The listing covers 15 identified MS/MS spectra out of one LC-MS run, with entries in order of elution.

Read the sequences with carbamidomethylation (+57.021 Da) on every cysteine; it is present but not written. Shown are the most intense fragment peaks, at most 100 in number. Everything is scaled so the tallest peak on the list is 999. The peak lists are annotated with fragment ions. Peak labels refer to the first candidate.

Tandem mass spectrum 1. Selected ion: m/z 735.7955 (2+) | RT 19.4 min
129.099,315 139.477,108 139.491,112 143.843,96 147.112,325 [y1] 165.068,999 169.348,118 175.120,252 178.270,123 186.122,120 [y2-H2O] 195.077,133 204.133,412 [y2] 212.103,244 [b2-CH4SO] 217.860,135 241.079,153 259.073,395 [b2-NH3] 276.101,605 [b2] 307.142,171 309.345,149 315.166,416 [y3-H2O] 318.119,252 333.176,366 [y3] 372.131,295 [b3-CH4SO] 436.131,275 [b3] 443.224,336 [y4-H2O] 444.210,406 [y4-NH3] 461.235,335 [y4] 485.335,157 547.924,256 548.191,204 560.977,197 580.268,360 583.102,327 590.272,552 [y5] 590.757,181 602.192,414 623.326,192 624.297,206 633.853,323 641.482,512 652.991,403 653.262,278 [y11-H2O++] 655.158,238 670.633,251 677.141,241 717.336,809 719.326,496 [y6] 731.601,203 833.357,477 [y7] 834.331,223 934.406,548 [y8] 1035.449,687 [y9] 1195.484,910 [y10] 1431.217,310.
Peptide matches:
1. M(+15.99)QCTTNEEQEGK	99%
Precursor mass error: +0.1 ppm; Intensity explained: 48%; Precursor neutral mass: 1469.576 Da

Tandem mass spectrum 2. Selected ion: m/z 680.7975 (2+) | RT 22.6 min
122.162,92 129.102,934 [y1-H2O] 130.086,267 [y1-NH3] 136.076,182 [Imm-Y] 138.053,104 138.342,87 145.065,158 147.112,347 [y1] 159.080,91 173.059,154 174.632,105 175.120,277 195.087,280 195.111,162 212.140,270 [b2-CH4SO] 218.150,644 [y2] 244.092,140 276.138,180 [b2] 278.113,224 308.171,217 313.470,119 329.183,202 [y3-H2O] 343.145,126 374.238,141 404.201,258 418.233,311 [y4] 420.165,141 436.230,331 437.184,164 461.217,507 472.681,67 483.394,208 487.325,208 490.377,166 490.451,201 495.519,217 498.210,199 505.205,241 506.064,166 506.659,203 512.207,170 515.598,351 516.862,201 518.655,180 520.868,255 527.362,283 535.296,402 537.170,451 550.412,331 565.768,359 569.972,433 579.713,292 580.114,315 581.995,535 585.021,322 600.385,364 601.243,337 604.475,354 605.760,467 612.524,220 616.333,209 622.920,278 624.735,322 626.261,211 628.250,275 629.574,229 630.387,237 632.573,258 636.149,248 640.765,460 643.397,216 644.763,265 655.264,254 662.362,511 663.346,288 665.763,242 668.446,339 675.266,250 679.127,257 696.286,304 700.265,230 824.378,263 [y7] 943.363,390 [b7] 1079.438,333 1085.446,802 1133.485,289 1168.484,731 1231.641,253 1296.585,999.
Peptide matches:
1. KM(+15.99)CTYNEAEAK	90%
Precursor mass error: +0.4 ppm; Intensity explained: 16%; Precursor neutral mass: 1359.580 Da

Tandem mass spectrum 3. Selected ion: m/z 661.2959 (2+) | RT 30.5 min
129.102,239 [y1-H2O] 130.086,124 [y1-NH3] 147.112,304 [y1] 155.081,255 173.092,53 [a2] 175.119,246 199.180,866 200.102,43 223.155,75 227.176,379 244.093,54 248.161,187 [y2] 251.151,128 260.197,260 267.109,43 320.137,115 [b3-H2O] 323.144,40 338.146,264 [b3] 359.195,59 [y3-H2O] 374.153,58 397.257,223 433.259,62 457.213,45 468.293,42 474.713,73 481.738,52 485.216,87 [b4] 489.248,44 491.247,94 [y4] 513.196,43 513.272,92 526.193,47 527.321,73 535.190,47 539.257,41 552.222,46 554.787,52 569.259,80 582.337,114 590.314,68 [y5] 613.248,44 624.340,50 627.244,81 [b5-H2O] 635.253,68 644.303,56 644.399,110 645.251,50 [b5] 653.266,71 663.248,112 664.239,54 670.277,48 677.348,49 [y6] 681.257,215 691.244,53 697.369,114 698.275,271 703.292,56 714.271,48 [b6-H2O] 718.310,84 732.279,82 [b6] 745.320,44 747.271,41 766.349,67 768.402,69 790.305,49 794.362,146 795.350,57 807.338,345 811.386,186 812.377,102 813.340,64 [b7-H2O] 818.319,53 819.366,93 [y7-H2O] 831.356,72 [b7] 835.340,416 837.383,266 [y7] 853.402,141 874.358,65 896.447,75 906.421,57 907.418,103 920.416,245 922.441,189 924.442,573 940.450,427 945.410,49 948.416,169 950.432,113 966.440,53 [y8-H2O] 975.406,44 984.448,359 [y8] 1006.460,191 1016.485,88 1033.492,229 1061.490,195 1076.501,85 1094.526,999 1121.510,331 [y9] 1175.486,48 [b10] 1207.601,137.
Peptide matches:
1. AEHFCSVNETK	99%
Precursor mass error: +0.3 ppm; Intensity explained: 23%; Precursor neutral mass: 1320.577 Da

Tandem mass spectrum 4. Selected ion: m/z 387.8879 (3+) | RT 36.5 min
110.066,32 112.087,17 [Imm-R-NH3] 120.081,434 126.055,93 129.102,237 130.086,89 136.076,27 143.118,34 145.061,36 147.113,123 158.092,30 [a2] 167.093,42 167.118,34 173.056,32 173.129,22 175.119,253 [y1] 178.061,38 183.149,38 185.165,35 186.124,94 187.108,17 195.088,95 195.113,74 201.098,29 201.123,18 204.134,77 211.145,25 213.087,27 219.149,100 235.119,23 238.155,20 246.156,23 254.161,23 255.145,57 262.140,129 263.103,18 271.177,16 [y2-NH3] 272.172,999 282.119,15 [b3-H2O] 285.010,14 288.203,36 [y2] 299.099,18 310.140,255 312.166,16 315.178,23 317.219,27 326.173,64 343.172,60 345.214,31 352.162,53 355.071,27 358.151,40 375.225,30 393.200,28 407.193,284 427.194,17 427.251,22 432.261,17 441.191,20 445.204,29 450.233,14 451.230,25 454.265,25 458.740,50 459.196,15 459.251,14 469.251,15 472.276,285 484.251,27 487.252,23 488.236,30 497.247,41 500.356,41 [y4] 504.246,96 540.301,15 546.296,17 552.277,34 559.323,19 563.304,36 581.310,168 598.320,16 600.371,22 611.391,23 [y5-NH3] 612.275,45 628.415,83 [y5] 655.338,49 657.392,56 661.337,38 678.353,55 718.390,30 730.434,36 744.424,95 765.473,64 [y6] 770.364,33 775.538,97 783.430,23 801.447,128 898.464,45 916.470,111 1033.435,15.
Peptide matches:
1. QGNPHQIVLR	90%
Precursor mass error: +0.4 ppm; Intensity explained: 9%; Precursor neutral mass: 1160.642 Da

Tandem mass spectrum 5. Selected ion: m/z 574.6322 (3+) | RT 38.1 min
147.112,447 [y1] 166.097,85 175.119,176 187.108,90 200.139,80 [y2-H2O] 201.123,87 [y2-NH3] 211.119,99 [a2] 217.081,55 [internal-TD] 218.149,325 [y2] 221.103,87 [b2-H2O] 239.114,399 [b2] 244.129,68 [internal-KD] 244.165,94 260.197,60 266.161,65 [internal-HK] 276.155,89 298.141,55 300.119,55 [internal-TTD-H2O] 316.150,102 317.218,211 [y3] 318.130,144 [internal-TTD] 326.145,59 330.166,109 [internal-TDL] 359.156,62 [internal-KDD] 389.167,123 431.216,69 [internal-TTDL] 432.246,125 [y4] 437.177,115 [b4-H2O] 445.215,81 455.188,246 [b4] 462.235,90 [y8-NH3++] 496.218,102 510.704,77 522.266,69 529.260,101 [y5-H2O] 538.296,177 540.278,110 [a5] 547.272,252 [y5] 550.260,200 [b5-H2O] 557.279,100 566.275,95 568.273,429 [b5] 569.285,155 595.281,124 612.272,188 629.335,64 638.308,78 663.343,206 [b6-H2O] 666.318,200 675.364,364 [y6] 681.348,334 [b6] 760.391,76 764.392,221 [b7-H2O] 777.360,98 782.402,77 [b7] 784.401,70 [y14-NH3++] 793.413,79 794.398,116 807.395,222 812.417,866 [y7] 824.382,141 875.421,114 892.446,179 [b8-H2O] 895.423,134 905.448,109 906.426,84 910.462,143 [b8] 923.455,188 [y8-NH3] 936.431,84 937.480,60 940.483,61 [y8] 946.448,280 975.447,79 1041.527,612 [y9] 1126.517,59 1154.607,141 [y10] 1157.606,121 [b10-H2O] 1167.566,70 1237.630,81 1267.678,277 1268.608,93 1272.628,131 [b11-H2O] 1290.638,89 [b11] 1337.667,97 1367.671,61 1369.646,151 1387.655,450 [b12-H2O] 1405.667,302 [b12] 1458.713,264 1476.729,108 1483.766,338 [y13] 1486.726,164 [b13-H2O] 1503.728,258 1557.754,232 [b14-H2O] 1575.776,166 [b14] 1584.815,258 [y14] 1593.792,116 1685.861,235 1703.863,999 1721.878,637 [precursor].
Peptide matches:
1. HTTDLLTQHKDDVAK	99%
Precursor mass error: +0.2 ppm; Intensity explained: 60%; Precursor neutral mass: 1720.875 Da

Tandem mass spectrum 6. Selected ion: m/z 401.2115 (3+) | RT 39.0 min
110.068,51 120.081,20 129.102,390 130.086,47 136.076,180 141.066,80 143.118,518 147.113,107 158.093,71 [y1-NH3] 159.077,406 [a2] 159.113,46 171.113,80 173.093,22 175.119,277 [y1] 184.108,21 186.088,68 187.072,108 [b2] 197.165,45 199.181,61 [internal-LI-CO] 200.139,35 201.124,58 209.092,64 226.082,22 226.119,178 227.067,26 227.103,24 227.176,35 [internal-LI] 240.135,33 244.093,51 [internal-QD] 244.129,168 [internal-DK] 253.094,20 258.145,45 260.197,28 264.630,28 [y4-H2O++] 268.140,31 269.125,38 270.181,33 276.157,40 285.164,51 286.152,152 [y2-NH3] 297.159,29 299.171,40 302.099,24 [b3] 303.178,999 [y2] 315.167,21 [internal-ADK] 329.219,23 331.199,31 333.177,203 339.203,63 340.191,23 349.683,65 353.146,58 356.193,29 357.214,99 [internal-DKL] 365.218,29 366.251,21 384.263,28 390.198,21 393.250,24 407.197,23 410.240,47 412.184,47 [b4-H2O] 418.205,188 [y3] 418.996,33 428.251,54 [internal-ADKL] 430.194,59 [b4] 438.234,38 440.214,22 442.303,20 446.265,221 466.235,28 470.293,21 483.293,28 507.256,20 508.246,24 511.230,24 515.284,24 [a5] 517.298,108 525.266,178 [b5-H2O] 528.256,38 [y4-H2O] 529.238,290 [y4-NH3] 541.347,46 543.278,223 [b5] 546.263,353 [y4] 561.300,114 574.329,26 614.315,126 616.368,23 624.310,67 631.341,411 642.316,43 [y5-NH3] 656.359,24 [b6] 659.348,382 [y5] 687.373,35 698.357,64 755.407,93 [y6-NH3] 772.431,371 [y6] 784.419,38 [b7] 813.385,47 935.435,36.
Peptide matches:
1. DADKLIQDQR	99%
Precursor mass error: +2.3 ppm; Intensity explained: 51%; Precursor neutral mass: 1200.613 Da

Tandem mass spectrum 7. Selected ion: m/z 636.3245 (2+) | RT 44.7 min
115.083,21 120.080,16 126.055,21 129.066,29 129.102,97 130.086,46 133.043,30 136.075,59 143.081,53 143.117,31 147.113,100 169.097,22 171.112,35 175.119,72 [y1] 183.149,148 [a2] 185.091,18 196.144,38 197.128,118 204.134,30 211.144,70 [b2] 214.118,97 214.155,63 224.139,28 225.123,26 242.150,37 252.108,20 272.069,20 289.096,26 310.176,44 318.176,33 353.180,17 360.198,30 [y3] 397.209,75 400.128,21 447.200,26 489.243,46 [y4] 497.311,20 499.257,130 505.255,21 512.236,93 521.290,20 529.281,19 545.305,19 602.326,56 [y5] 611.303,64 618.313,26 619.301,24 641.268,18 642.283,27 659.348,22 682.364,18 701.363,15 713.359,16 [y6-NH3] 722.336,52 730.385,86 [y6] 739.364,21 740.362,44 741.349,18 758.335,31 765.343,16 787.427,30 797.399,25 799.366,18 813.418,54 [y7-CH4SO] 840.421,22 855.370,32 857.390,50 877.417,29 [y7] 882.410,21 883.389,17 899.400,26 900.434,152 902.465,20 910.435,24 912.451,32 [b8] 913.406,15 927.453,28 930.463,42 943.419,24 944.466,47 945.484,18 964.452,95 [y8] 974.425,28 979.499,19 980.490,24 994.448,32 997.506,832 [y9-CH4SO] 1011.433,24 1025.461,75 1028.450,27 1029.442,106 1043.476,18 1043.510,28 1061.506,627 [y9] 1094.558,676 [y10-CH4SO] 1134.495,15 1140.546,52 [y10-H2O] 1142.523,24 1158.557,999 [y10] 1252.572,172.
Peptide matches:
1. LPPSM(+15.99)QLENAR	99%
Precursor mass error: +0.4 ppm; Intensity explained: 55%; Precursor neutral mass: 1270.634 Da
Probably mixed in: QLECQVDSYK (2+), giving y1 147.11, b2 242.15, y2 310.18, y3 397.21, y4 512.24, y5 611.30, y6 739.36

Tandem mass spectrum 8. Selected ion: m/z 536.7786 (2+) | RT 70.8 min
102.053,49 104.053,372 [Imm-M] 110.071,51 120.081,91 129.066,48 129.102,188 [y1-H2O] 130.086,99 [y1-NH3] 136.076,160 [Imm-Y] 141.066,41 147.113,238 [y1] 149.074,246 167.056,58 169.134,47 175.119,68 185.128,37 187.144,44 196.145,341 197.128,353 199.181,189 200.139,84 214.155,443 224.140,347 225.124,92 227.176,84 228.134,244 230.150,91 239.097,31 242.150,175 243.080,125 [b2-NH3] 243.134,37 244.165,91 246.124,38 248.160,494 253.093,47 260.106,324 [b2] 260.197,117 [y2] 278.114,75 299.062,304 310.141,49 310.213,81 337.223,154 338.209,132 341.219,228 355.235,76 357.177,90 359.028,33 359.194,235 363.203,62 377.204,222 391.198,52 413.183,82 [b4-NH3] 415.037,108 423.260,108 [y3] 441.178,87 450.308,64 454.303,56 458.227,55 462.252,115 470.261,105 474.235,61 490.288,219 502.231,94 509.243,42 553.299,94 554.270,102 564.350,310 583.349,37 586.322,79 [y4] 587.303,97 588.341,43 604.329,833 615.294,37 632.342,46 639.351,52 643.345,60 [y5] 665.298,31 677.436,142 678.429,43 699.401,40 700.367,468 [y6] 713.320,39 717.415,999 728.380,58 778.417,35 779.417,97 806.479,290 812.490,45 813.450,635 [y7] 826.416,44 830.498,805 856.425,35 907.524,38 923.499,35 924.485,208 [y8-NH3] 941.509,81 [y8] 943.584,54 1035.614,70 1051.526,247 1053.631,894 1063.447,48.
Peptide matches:
1. MQLGGYYLK	99%
Precursor mass error: +0.3 ppm; Intensity explained: 21%; Precursor neutral mass: 1071.543 Da
Probably mixed in: QLIINIETK (2+), giving b2 242.15, y2 248.16, b3 355.24, y3 377.20, y4 490.29, y5 604.33, y6 717.42, y7 830.50, y8 943.58

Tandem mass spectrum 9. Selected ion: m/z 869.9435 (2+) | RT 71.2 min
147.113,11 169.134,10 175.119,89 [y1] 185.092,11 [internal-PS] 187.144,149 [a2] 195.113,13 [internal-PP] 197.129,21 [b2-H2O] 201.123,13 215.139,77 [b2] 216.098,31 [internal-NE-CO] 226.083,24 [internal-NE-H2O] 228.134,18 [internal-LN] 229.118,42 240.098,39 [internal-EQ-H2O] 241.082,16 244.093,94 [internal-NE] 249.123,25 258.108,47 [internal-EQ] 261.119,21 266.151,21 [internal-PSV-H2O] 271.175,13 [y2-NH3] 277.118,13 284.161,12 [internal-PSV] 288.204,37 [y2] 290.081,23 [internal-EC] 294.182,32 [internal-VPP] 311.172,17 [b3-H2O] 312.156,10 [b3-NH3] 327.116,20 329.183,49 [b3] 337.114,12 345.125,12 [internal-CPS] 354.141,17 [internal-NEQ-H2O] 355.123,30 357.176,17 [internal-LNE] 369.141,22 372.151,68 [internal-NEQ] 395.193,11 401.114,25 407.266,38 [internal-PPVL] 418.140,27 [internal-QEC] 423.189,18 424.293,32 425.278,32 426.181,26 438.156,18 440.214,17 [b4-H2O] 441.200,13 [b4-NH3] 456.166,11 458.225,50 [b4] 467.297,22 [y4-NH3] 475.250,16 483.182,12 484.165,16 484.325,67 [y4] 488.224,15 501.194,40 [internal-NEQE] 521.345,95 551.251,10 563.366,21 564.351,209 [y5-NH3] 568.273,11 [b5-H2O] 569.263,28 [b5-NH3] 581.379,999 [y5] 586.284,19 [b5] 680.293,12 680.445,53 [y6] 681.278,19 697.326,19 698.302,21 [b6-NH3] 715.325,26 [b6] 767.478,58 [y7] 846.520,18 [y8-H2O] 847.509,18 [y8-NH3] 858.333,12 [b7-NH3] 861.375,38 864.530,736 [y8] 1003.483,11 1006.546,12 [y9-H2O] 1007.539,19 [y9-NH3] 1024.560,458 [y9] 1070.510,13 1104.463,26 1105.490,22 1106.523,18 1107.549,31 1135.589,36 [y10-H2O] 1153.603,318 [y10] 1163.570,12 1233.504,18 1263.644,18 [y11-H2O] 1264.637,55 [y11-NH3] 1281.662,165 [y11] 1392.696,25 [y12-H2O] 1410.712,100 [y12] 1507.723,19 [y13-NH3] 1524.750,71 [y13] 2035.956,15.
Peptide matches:
1. TLNEQECPSVPPVLR	99%
Precursor mass error: +0.3 ppm; Intensity explained: 85%; Precursor neutral mass: 1737.872 Da

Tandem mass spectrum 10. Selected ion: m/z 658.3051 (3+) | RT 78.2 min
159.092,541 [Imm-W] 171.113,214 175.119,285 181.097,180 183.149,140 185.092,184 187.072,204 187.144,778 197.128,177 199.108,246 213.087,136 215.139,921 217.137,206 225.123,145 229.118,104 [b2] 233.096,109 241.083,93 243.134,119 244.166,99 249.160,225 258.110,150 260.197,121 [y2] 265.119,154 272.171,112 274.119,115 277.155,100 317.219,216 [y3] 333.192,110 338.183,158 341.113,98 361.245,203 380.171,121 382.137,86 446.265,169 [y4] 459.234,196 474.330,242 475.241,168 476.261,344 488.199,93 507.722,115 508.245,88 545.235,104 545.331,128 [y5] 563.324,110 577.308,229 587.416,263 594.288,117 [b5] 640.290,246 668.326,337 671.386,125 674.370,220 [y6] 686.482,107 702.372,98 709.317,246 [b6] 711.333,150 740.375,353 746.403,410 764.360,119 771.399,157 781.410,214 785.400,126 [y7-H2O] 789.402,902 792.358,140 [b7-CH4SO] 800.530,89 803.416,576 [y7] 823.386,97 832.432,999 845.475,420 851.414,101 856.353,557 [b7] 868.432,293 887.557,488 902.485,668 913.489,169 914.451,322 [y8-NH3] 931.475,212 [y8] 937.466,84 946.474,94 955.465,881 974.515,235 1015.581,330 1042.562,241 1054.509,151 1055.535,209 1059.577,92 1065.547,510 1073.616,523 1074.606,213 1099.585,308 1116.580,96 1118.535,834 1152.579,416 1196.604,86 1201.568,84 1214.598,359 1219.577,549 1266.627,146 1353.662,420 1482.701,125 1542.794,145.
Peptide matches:
1. LDVHEDM(+15.99)WQEEVEGLK	90%
Precursor mass error: +2.6 ppm; Intensity explained: 15%; Precursor neutral mass: 1971.893 Da
Probably mixed in: TLLYESNSYISNLHYR (3+), giving y1 175.12, b2 215.14, y2 338.18, y3 475.24, y5 702.37, y6 789.40, y7 902.49, y8 1065.55, y9 1152.58, y10 1266.63, y11 1353.66, y12 1482.70

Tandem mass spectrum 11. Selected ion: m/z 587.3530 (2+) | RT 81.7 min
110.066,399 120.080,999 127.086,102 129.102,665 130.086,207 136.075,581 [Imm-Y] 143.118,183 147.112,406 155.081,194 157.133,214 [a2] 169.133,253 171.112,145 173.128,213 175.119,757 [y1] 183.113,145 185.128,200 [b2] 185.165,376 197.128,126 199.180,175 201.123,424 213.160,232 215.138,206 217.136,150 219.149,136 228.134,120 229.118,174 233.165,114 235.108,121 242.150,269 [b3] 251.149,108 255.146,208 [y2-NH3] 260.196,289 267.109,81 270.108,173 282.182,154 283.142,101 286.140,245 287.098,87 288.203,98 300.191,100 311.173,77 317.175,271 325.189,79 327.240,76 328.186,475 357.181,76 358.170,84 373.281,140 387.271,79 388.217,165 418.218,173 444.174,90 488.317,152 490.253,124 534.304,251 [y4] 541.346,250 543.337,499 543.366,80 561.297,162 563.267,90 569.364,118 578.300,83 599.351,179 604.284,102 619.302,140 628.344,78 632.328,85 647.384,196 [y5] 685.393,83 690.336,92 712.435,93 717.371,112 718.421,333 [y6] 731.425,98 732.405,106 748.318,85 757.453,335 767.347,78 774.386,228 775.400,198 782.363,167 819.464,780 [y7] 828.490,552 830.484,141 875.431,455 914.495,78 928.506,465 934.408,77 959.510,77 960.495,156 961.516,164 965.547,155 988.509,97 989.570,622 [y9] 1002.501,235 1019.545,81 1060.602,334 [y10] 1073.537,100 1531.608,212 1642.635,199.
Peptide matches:
1. IAGLTAIYVPR	99%
Precursor mass error: -0.3 ppm; Intensity explained: 22%; Precursor neutral mass: 1172.691 Da

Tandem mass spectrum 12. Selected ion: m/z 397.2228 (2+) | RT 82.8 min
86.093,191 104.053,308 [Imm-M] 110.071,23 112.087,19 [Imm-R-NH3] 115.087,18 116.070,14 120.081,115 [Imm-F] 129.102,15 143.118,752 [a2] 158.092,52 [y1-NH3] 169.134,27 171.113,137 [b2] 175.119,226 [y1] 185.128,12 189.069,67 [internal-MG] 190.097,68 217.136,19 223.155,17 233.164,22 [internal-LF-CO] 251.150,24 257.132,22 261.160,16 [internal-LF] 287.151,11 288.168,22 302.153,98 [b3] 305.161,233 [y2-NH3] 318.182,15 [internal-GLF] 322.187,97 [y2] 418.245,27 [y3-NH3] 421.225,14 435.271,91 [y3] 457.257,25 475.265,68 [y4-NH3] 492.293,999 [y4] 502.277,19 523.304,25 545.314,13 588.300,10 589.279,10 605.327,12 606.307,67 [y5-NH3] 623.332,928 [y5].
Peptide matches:
1. GLMGLFR	99%
Precursor mass error: -0.7 ppm; Intensity explained: 88%; Precursor neutral mass: 792.431 Da

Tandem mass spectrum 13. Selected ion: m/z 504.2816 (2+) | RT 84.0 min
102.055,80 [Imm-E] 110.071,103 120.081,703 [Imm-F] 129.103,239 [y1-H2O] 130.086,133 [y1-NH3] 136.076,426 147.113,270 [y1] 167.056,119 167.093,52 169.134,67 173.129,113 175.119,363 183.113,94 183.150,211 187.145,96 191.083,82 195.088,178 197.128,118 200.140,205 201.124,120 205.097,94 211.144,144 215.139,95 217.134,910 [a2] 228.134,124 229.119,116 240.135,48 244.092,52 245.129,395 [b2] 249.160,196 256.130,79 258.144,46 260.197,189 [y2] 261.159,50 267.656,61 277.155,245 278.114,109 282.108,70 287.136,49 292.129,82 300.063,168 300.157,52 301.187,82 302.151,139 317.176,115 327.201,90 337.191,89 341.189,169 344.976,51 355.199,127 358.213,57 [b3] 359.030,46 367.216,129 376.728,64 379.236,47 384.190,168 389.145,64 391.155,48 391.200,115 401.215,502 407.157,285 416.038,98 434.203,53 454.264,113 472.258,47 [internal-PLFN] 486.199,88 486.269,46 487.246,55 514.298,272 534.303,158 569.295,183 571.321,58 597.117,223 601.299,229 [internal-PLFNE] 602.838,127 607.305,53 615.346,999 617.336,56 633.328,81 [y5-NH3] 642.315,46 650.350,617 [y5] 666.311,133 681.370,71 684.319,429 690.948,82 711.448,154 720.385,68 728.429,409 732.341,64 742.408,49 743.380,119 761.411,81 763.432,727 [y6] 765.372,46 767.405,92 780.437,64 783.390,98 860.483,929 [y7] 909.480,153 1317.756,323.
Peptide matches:
1. FPLFNEIK	98%
Precursor mass error: -0.1 ppm; Intensity explained: 33%; Precursor neutral mass: 1006.549 Da

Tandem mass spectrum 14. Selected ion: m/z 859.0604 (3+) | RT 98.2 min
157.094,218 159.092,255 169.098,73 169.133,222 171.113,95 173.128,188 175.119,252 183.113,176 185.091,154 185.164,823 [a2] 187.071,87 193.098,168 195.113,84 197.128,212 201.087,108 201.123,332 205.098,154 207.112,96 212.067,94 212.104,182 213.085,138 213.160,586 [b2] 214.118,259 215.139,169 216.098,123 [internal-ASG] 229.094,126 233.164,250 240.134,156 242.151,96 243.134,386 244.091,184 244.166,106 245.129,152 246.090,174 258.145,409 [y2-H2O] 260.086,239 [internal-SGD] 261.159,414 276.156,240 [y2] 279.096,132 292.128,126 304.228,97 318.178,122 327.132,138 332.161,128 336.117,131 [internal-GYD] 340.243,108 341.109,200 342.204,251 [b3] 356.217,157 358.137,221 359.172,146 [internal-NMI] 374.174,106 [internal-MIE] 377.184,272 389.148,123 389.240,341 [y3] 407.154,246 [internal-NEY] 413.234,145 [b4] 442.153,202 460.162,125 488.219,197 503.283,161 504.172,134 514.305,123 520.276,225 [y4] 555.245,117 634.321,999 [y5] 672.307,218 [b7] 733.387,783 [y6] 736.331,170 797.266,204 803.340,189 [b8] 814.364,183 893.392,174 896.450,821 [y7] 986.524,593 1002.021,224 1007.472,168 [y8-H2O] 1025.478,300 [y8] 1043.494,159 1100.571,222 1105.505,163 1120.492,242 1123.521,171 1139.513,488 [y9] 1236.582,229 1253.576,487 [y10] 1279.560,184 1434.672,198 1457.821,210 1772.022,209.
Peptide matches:
1. VLEASGDMGYDALNNEYVNMIEK	99%
Precursor mass error: -0.9 ppm; Intensity explained: 41%; Precursor neutral mass: 2574.159 Da

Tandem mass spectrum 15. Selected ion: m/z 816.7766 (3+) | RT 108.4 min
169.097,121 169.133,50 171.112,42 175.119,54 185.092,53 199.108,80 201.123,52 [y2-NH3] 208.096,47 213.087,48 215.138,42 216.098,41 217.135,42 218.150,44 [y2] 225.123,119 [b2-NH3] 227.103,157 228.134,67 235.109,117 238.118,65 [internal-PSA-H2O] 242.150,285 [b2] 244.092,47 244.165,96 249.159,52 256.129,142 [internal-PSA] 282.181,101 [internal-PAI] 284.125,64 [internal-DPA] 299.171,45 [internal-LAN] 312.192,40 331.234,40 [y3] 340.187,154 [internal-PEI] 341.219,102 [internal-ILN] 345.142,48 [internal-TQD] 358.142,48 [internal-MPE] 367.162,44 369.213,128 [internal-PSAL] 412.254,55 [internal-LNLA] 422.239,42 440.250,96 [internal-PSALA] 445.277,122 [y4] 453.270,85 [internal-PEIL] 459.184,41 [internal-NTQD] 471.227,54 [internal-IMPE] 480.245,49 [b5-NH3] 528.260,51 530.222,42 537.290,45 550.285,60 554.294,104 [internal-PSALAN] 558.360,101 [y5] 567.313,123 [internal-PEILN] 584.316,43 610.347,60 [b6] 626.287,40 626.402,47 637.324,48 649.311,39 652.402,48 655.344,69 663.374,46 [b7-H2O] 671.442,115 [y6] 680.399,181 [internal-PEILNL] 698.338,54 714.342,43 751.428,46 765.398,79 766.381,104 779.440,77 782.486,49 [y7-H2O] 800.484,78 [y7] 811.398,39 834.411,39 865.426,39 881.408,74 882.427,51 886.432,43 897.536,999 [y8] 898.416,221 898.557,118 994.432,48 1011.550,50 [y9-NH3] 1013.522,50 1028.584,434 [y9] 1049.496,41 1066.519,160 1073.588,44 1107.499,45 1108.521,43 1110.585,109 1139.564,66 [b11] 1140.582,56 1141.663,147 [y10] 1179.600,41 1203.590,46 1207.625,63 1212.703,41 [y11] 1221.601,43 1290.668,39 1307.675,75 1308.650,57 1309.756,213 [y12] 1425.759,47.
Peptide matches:
1. LQPSALANTQDPAIMPEILNLAK	99%
Precursor mass error: -0.6 ppm; Intensity explained: 55%; Precursor neutral mass: 2447.308 Da

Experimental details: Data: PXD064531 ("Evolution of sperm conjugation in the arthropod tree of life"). Sample details: organism: Cuerna striata; material: spermatostyles (pooled from several males); extract: SDS-PAGE gel slice, in-gel tryptic digest; fraction: gel slice 2. The peptides come from proteins digested with trypsin. MS used: Orbitrap Fusion Lumos.